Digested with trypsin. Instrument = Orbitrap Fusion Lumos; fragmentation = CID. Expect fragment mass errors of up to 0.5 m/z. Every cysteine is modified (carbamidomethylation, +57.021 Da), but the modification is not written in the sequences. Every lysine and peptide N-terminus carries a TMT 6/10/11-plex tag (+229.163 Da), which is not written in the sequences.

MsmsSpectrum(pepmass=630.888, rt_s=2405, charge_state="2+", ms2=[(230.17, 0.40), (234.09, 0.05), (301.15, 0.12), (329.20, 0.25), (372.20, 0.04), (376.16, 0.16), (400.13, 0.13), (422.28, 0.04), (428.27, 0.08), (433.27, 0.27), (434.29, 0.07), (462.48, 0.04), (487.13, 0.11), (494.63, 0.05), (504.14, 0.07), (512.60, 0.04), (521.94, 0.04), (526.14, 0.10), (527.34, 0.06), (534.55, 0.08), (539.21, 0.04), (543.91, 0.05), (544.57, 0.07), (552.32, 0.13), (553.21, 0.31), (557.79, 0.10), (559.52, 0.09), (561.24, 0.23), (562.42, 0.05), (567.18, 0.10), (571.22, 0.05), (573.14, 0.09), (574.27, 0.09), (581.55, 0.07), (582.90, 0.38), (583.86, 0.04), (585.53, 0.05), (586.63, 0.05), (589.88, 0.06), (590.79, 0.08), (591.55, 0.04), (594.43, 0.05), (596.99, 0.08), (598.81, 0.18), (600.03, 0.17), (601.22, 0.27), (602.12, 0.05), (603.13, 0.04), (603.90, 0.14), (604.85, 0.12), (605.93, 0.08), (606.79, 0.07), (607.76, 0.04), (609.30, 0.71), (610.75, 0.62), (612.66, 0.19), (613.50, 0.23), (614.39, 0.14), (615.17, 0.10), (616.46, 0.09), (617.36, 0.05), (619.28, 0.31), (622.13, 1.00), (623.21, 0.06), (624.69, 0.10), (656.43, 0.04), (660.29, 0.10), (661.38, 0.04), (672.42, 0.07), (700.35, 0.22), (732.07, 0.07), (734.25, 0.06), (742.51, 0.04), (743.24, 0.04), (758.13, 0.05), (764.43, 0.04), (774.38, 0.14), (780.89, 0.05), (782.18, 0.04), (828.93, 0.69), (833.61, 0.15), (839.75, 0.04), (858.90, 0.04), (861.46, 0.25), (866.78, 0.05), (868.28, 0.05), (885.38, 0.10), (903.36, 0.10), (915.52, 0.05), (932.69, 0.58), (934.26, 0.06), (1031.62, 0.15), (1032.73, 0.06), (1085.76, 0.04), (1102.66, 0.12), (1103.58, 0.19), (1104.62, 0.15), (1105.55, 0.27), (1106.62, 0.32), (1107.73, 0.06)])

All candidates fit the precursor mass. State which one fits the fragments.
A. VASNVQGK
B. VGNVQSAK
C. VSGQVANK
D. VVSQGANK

Result: A, VASNVQGK. Counting the matched b and y ions gives 14 for A, 5 for B, 8 for C and 8 for D.

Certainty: 0.99
Fragment assignments: 622.13: precursor-H2O^2+, 932.69: y7, 601.22: b4, 433.27: y2, 861.46: y6, 329.20: b1, 561.24: y3, 700.35: b5, 376.16: y1, 774.38: y5, 400.13: b2, 301.15: a1, 487.13: b3, 885.38: b7, 660.29: y4, 434.29: y2 isotope, 562.42: y3 isotope, 602.12: b4 isotope, 915.52: y7-NH3, 661.38: y4 isotope, 372.20: a2